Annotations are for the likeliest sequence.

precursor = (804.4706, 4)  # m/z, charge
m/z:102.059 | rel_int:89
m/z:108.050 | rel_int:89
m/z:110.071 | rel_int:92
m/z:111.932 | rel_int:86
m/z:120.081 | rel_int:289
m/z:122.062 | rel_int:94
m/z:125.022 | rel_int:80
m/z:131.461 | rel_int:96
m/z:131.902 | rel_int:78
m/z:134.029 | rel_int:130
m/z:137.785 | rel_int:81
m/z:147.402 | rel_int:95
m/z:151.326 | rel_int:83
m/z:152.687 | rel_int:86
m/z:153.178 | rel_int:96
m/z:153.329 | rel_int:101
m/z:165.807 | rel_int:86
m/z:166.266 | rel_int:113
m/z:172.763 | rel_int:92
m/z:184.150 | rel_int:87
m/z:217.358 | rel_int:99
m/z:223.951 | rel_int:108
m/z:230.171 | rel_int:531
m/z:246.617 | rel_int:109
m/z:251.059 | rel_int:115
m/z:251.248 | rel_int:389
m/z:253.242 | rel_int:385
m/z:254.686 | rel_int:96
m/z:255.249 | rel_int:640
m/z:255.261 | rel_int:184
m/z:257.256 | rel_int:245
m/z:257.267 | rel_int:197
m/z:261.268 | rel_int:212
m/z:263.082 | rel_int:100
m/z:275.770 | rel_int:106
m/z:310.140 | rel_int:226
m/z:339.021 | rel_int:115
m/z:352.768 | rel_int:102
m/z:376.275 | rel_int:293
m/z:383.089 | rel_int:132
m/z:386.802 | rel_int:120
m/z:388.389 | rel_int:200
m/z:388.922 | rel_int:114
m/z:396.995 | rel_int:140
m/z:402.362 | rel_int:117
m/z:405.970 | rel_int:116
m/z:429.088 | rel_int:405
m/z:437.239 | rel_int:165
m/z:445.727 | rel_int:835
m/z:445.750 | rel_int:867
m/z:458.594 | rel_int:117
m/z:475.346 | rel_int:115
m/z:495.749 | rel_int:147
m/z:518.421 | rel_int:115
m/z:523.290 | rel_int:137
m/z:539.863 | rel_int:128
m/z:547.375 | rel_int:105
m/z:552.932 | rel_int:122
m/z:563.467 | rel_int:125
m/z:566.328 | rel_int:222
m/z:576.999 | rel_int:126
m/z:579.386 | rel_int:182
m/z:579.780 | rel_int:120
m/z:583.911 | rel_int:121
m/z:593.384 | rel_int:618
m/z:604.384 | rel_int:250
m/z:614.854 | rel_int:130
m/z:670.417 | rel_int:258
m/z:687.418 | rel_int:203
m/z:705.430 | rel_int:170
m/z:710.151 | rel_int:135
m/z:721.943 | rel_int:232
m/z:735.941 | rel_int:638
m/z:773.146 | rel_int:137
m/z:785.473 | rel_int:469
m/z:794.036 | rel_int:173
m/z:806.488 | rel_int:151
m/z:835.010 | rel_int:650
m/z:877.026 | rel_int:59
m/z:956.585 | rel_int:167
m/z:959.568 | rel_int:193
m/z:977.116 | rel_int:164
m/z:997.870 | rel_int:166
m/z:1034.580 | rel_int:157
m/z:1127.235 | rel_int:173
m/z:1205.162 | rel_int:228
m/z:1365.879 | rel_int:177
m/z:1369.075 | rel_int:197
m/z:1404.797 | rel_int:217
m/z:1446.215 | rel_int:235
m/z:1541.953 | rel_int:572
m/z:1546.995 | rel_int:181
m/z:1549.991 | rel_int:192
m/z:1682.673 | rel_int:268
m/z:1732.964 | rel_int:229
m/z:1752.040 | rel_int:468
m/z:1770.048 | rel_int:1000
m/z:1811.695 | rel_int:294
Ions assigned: {"376.275": "y1", "475.346": "y2", "604.384": "y3", "705.430": "y4", "806.488": "y5", "593.384": "b7^2", "670.417": "b9^2", "735.941": "b10^2", "785.473": "b11^2", "835.010": "b12^2", "1770.048": "b13", "687.418": "y4-H2O", "1752.040": "b13-H2O", "877.026": "b13-NH3^2", "1034.580": "b16-NH3^2", "523.290": "internal-PPNLT", "120.081": "Imm-F", "230.171": "intact tag"}
Possible identities:
  (tmt)-VETGVLK(tmt)PGMVVTFAPPNLTTEVK(tmt) (confidence 0.90)
PTMs: a TMT 6/10/11-plex tag on the N-terminus, a TMT 6/10/11-plex tag on K7 and a TMT 6/10/11-plex tag on K24; Formula: C139[13C]12H251N30[15N]3O40S; Matched intensity: 31%; Cleavages seen: 11 of 23; Measured neutral mass: 3213.853 Da; Order not shown by the fragments: V1-K7, P8-G9, F14-L19

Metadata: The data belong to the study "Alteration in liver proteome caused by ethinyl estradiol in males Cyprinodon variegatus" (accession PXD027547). Sample: Cyprinodon variegatus. The sample: run type: fraction series; material: liver; sex: male; TMT mix: 5 ethinyl estradiol 100 ng/L pools and 5 solvent control (DMSO) pools; time: 7 days exposure. Protease used: trypsin. Mass spectrometer: LTQ Orbitrap Elite.